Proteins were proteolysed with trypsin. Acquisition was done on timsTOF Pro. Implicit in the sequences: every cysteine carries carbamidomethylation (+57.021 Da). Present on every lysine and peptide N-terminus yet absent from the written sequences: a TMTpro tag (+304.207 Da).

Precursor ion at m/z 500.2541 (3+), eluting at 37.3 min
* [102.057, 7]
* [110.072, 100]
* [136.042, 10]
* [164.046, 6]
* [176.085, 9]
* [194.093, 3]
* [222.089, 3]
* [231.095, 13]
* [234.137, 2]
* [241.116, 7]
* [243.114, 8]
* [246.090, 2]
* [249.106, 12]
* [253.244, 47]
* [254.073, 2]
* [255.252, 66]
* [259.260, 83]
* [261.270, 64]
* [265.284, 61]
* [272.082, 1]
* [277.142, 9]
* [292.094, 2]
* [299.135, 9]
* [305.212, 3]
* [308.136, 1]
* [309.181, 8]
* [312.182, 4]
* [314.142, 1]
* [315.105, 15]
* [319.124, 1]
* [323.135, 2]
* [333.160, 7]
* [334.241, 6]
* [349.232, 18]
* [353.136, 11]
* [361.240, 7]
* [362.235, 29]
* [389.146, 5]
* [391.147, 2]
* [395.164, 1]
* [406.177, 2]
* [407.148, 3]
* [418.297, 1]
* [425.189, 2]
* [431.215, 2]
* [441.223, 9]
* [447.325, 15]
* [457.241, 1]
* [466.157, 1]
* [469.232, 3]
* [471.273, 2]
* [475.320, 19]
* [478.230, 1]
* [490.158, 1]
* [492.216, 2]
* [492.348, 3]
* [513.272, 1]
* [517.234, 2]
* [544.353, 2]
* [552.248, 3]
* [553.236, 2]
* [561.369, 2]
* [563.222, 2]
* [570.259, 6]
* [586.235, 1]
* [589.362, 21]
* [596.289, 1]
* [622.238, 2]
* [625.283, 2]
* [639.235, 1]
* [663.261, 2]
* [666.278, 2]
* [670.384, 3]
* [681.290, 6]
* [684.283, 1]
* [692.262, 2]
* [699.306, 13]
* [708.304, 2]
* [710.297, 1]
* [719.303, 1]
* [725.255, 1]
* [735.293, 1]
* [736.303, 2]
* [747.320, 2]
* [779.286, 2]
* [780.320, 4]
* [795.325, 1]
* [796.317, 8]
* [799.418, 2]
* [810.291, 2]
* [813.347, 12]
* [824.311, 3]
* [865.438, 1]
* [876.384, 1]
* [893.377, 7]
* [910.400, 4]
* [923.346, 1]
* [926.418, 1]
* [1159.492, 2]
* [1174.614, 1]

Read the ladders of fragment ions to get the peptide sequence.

In neutral form, the 3+ precursor at m/z 500.2541 has a mass of 1497.740 Da.

We read the y series from the C-terminus, starting from water plus a proton (19.018):
y 441.223: +422.205 = a gap, left open
y 570.259: +129.036 = E
y 699.306: +129.047 = E
y 813.347: +114.041 = N
y 910.400: +97.053 = P
Step from the final y ion to the whole peptide (MH+): 588.35 = possibly F + H, or Q + R, after taking off the terminal +304.21

With a proton (1.007) as the starting point, the b ladder from the N-terminus reads:
b1 362.235: +361.228 = G with the terminal +304.21
b2 475.320: +113.085 = L/I
b3 589.362: +114.042 = N

Together the steps give GLNPNEE<gap 422.205>, with each open stretch written as its mass. Read L as L or I.

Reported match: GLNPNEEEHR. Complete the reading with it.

- EHR: calculated 422.203, observed 422.205
The whole peptide comes to 1497.750 Da, against 1497.740 measured.

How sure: 99%
Fragment ions:
y3	441.223
y4	570.259
y5	699.306
y6	813.347
y7	910.400
b1	362.235
b2	475.320
b3	589.362
y4-H2O	552.248
y4-NH3	553.236
y5-H2O	681.290
y6-NH3	796.317
y7-NH3	893.377
a1	334.241
a2	447.325
a3	561.369
H immonium	110.072
whole tag	305.212